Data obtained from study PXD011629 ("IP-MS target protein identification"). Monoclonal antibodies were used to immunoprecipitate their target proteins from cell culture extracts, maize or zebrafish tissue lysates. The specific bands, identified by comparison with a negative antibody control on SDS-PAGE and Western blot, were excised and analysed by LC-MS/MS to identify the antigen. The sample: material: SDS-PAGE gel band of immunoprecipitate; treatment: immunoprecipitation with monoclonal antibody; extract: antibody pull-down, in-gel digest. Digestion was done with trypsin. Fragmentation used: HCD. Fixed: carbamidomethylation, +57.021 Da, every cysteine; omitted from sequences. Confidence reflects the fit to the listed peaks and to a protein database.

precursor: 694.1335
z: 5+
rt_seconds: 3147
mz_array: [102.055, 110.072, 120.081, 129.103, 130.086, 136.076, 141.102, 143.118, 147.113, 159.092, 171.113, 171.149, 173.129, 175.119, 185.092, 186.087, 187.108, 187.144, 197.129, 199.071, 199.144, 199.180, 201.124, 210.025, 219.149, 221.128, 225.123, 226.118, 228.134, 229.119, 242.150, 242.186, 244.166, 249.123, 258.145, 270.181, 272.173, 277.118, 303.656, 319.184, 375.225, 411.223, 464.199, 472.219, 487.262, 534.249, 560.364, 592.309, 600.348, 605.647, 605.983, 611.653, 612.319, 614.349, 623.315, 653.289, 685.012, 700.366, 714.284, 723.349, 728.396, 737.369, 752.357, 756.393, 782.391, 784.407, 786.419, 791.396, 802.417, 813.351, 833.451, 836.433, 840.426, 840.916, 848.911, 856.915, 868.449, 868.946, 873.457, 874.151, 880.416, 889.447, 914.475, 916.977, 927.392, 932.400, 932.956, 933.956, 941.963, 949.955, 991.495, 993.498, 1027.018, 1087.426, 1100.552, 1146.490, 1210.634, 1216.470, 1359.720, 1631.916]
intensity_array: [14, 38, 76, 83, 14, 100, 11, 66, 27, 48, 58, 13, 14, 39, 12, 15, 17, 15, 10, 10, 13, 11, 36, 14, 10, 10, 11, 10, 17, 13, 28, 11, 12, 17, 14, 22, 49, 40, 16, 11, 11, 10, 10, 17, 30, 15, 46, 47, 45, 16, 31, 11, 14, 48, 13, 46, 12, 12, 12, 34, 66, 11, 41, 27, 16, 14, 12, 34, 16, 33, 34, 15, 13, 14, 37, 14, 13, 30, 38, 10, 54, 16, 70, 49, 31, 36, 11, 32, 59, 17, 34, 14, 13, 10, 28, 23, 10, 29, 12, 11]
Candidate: ANEFHDVNCEVVAVSVDSHFSHLAW[Oxidation]INTPR (prob. 0.75)
Measured neutral mass: 3465.631 Da
Marked peaks:
102.055: imm(E)
110.072: imm(H)
120.081: imm(F)
159.092: imm(W)
175.119: y1
186.087: b2
258.145: internal-AVS
270.181: internal-VVA
272.173: y2
464.199: b8++
487.262: y4
600.348: y5
685.012: y18+++
714.284: b6
782.391: y13-H2O++
784.407: y6-H2O
791.396: y13++
802.417: y6
813.351: b7
848.911: y14++
873.457: y7
889.447: y15-H2O++
927.392: b8
932.956: y16-H2O++
941.963: y16++
991.495: y17++
1027.018: y18++
1087.426: b9
1210.634: y10
1216.470: b10